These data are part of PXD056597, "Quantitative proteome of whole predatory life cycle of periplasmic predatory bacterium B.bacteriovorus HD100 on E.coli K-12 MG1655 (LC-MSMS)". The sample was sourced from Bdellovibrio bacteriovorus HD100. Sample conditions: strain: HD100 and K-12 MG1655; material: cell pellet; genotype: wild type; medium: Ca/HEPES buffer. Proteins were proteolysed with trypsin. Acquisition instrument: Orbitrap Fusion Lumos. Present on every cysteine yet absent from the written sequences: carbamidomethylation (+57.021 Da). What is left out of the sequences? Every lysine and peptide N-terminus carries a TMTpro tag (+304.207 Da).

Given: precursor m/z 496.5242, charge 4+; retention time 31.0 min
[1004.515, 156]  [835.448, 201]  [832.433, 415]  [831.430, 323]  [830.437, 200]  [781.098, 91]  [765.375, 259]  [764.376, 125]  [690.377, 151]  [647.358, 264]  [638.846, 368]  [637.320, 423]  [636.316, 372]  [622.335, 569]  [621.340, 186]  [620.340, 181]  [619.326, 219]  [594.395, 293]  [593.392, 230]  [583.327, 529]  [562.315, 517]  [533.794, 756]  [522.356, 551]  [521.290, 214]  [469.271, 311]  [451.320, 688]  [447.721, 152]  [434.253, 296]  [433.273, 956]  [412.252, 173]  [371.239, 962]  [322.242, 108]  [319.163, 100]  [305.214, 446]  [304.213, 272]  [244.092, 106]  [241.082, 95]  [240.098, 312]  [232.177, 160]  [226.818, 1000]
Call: QEQQVENSEKR, secure
Calculated mass: 1982.0678 Da
Precursor mass error: -0.1 ppm
Share of listed intensity explained: 35%
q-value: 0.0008
Protein: Uncharacterized protein (Bd2726, Q6MJP4)
Measured neutral mass: 1982.068 Da
Fragment annotation: 304.21: y2^2 | 305.21: intact tag | 412.25: y4^2 | 433.27: b1 | 469.27: y5^2 | 533.79: y6^2 | 562.32: b2 | 583.33: y7^2 | 638.85: y8-17^2 | 647.36: y8^2 | 690.38: b3